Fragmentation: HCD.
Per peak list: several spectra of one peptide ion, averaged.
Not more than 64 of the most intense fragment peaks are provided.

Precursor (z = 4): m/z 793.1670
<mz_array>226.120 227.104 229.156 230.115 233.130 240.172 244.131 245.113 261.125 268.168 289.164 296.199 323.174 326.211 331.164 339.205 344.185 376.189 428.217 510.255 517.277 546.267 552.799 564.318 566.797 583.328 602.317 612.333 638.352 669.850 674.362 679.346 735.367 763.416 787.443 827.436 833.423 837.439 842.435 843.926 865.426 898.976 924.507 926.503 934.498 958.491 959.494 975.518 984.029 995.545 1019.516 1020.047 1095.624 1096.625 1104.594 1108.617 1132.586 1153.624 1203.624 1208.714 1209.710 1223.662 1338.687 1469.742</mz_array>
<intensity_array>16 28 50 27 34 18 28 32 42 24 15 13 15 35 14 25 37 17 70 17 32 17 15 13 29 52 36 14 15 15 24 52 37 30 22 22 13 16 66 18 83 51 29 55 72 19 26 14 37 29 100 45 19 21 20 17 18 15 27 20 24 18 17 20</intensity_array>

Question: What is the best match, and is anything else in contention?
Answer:
  HELALDWPGIAVALTLMDDIAHLKQENR (99%)

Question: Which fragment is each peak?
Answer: 226.120 -> b4++ | 268.168 -> int PGI | 289.164 -> y2+ | 339.205 -> int PGIA | 510.255 -> b9++ | 546.267 -> y4+ | 564.318 -> b5+ | 566.797 -> b10++ | 602.317 -> b11++ | 612.333 -> y10++ | 669.850 -> y11++ | 674.362 -> y5+ | 679.346 -> b6+ | 735.367 -> y12++ | 787.443 -> y6+ | 833.423 -> y14-H2O++ | 837.439 -> a7+ | 842.435 -> y14++ | 865.426 -> b7+ | 898.976 -> y15++ | 924.507 -> y7+ | 934.498 -> y16++ | 975.518 -> y17-NH3++ | 984.029 -> y17++ | 995.545 -> y8+ | 1104.594 -> y20++ | 1132.586 -> b10+ | 1203.624 -> b11+ | 1223.662 -> y10+ | 1338.687 -> y11+

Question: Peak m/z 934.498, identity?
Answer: You are looking at y16++ at m/z 934.498, which corresponds to the last 16 residues (ALTLMDDIAHLKQENR), charge 2+.

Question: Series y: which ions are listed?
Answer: y2, y4, y5, y6, y7, y8, y10, y11, y12, y14, y15, y16, y17 and y20.

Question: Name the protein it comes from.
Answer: Chaperone modulatory protein CbpM (cbpM, P63264), residues 61 to 88.

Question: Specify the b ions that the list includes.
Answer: b4, b5, b6, b7, b9, b10 and b11.